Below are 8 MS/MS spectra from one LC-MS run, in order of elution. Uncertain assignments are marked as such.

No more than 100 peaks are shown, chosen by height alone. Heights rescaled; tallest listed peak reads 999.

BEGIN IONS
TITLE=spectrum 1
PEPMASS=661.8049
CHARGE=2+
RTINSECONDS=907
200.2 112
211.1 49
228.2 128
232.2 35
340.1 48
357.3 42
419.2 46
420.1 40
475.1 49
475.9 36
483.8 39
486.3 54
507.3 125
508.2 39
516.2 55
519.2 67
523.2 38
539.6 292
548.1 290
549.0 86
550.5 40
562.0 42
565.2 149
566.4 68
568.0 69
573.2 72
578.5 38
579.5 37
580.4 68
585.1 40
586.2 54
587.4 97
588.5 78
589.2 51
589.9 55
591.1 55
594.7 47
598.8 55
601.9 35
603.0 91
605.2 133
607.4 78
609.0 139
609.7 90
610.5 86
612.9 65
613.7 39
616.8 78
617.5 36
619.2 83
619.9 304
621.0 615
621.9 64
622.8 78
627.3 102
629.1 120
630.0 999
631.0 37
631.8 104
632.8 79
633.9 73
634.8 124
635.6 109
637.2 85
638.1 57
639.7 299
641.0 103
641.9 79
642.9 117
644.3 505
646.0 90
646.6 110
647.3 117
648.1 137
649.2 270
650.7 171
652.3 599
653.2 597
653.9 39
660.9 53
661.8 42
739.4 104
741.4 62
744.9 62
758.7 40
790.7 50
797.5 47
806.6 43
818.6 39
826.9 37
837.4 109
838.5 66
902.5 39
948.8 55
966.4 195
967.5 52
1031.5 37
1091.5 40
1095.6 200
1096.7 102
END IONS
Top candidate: NIEEK[Carbamidomethyl]SGM[Oxidation]EGR
Est. probability: 75%
Observed mass: 1321.595 Da
Explained peaks: 232.2 y_2; 508.2 y_4; 565.2 y_5; 652.3 y_6; 837.4 y_7; 966.4 y_8; 1095.6 y_9; 228.2 b_2; 357.3 b_3; 486.3 b_4; 1091.5 b_9; 211.1 b_2-NH3; 340.1 b_3-NH3; 741.4 b_6-NH3; 200.2 a_2; 566.4 y_5 13C; 838.5 y_7 13C; 967.5 y_8 13C; 1096.7 y_9 13C

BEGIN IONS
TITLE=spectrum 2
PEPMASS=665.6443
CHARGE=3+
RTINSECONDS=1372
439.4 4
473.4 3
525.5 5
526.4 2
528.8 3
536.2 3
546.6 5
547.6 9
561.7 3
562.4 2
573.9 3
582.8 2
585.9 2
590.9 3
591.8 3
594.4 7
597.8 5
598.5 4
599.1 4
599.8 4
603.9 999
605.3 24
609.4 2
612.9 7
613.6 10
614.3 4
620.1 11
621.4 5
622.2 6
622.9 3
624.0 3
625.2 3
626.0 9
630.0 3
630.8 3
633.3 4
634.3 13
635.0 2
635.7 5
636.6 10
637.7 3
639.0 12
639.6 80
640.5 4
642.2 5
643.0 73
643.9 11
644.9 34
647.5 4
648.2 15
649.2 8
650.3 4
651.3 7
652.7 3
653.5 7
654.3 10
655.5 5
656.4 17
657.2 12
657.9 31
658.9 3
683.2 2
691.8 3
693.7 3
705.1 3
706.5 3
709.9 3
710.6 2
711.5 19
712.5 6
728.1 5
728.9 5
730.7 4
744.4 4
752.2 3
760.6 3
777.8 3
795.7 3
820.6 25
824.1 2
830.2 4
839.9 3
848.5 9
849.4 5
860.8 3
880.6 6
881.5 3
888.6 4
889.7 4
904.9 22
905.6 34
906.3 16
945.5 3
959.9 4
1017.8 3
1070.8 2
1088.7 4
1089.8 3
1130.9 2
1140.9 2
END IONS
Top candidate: unknown
Observed mass: 1993.911 Da

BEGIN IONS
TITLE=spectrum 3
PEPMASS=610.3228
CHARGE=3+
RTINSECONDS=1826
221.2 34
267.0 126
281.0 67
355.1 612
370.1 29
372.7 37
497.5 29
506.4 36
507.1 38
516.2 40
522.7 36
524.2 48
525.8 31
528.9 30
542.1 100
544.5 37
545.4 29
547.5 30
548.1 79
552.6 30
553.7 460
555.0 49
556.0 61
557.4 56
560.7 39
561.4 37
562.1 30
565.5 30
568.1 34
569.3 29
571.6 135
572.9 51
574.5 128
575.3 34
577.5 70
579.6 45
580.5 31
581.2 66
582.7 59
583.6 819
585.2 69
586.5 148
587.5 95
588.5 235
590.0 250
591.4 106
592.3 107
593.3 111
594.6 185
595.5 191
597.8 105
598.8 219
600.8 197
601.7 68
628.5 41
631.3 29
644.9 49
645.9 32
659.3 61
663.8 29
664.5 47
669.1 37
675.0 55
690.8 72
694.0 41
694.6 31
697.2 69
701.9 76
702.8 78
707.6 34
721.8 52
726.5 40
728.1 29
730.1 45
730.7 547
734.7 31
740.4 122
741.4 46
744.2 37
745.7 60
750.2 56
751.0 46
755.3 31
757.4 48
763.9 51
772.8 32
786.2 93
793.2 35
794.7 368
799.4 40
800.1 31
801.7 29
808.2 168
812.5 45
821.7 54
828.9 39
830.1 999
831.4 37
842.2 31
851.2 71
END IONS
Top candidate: AVAQGNLSSAD[Carbamidomethyl]VQAAKNK
Est. probability: 35%
Also possible: AVAQGNLSSADVQAAK[Carbamidomethyl]NK [35%]
Observed mass: 1827.947 Da
Explained peaks under the best match: 659.3 y_6; 588.5 y_11^2; 730.7 y_14^2; 794.7 y_15^2; 830.1 y_16^2; 553.7 y_16^3; 370.1 b_4; 740.4 y_7-H2O

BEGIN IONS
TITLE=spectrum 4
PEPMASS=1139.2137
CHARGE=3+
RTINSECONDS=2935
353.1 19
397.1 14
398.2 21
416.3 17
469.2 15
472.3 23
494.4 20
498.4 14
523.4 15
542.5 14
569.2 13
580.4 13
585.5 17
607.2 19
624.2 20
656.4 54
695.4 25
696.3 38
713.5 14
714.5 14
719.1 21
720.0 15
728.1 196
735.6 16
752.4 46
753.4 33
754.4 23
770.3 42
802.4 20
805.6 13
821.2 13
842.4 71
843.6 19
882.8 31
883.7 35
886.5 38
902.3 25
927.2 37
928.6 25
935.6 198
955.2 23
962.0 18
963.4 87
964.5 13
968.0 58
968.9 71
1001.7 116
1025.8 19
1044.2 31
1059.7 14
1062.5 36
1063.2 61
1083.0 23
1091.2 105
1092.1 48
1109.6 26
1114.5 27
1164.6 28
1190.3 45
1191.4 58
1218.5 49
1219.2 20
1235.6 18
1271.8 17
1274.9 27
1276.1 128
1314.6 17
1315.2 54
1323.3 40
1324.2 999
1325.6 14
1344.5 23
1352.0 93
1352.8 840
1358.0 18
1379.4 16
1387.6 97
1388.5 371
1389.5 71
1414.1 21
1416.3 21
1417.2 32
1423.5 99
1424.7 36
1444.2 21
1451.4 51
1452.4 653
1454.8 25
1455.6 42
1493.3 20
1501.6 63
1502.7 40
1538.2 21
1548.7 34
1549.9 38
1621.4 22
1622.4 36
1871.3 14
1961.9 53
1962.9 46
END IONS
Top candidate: no confident match
Observed mass: 3414.619 Da

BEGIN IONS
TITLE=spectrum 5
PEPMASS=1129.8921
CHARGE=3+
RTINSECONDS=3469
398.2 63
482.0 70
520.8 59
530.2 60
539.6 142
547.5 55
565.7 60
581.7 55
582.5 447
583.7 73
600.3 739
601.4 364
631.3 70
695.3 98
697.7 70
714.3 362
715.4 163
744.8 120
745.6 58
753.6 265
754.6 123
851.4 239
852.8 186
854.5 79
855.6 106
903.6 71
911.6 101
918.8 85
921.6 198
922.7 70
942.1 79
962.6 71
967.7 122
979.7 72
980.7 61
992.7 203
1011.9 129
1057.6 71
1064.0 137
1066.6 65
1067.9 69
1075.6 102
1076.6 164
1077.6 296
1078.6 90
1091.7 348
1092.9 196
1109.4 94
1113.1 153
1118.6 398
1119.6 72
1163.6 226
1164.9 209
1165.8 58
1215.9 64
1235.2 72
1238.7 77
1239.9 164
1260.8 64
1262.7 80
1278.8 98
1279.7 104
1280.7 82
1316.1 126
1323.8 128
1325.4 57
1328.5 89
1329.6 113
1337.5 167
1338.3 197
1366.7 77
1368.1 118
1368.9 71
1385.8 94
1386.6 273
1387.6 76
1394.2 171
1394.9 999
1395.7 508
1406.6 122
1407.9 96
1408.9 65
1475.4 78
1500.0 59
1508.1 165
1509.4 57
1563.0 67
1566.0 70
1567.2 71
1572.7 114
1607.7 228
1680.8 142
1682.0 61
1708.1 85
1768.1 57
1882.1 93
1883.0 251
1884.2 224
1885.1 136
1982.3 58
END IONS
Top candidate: RLLGPQNAAAVFQAQN[Deamidated]SDVQDSPQHNPEQAR
Est. probability: 70%
Also possible: RLLGPQNAAAVFQAQ[Deamidated]NSDVQDSPQHNPEQAR [15%]
Protein's organism: Mus musculus; Observed mass: 3386.654 Da
Explained peaks under the best match: 600.3 y_5; 714.3 y_6; 851.4 y_7; 1076.6 y_9; 1163.6 y_10; 582.5 y_10^2; 1278.8 y_11; 1406.6 y_12; 753.6 y_13^2; 854.5 y_15^2; 1011.9 y_18^2; 1075.6 y_19^2; 921.6 b_9; 992.7 b_10; 1091.7 b_11; 1238.7 b_12; 1366.7 b_13; 1566.0 b_15; 1680.8 b_16; 1768.1 b_17; 1883.0 b_18; 942.1 b_18^2; 1113.1 b_21^2; 1394.9 b_26^2; 1508.1 b_28^2; 1385.8 b_26-H2O^2; 601.4 y_5 13C; 715.4 y_6 13C; 922.7 b_9 13C; 1567.2 b_15 13C; 1682.0 b_16 13C; 1884.2 b_18 13C

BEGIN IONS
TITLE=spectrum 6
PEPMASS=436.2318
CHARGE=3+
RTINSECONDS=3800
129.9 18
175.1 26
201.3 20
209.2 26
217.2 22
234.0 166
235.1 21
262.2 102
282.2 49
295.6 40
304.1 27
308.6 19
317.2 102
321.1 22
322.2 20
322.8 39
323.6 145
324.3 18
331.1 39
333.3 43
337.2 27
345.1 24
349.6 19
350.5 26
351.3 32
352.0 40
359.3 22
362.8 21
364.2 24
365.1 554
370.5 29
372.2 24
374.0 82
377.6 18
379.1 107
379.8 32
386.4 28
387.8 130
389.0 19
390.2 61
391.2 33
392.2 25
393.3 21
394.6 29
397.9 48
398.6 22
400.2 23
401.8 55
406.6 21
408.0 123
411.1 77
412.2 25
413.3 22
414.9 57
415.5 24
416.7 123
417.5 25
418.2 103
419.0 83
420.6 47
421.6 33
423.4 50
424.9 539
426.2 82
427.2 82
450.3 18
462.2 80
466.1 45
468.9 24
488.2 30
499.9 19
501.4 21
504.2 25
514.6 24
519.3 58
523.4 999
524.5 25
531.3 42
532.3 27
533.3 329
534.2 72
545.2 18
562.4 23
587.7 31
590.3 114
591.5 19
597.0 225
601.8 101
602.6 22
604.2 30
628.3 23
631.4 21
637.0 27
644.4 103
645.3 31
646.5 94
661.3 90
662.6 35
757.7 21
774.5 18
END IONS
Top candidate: NFDK[Carbamidomethyl]VLAEWK
Est. probability: 70%
Observed mass: 1305.674 Da
Explained peaks: 462.2 y_3; 533.3 y_4; 646.5 y_5; 323.6 y_5^2; 523.4 y_8^2; 597.0 y_9^2; 262.2 b_2; 562.4 b_4; 661.3 b_5; 774.5 b_6; 387.8 b_6^2; 234.0 a_2; 534.2 y_4 13C

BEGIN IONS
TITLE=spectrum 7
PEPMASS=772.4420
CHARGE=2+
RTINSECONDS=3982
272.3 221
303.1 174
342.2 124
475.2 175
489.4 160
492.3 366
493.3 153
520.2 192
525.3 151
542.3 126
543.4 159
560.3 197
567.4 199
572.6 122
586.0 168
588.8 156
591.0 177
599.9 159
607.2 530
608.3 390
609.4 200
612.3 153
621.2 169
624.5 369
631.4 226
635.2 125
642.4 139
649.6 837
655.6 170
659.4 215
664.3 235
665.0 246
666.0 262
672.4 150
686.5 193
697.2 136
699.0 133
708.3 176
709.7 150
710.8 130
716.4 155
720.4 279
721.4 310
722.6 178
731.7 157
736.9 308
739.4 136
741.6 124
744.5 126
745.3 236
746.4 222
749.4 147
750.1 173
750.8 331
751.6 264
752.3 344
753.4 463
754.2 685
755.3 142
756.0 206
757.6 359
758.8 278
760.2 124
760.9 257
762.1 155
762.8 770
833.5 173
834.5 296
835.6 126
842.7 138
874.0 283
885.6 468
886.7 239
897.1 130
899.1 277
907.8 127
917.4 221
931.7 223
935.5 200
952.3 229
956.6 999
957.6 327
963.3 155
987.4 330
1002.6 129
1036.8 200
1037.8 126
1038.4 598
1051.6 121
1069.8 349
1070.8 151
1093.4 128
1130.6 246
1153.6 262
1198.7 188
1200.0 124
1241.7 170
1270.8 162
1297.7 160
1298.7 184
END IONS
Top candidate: unidentified
Observed mass: 1542.869 Da

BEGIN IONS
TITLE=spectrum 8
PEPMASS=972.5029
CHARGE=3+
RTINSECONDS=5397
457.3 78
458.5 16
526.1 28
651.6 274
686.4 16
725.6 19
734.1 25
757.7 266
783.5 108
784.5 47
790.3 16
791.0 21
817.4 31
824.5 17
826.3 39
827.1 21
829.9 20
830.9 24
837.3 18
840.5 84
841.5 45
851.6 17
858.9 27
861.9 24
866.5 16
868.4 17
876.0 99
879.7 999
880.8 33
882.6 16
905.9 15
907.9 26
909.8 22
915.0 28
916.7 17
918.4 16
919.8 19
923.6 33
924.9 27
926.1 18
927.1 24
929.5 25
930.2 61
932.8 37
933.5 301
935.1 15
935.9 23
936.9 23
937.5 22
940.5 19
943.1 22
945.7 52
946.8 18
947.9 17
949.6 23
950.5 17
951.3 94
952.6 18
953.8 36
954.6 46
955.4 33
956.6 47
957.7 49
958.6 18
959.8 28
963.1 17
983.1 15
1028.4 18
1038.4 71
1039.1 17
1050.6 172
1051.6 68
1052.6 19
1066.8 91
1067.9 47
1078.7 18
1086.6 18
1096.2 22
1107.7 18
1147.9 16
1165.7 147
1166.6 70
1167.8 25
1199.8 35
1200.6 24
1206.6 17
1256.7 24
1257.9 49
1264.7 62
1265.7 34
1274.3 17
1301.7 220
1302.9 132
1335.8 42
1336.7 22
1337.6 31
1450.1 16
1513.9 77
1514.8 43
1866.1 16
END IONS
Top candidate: N[Deamidated]KFGC[Carbamidomethyl]GPPVEIGPILAVDPLGPPTSPER
Est. probability: 90%
Mods: deamidation on N1 and carbamidomethylation on C5; Formula: C131H207N33O40S; Calculated mass: 2914.4899 Da; Cleavages seen: 8 of 27; Protein's organism: Mus musculus; Observed mass: 2914.487 Da
Explained peaks: 783.5 y_7; 840.5 y_8; 1050.6 y_10; 1165.7 y_11; 1264.7 y_12; 1335.8 y_13; 829.9 y_16^2; 915.0 y_18^2; 791.0 b_15^2; 876.0 b_17^2; 933.5 b_18^2; 1066.8 b_21^2; 784.5 y_7 13C; 841.5 y_8 13C; 1051.6 y_10 13C; 1166.6 y_11 13C; 1265.7 y_12 13C

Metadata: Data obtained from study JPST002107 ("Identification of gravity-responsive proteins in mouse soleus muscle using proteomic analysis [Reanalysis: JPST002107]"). The biological source of the sample is Mus musculus. Proteomic study of mouse soleus muscle under altered gravity (spaceflight, hypergravity and hindlimb unloading) to find gravity-responsive proteins linked to muscle and bone loss. Muscles from male C57BL/6J mice were analysed against matched controls, and soluble and insoluble protein fractions appear to have been measured separately. Digest: trypsin. Setup: LTQ Orbitrap Elite, CID. Expect fragment mass errors of up to 0.5 m/z.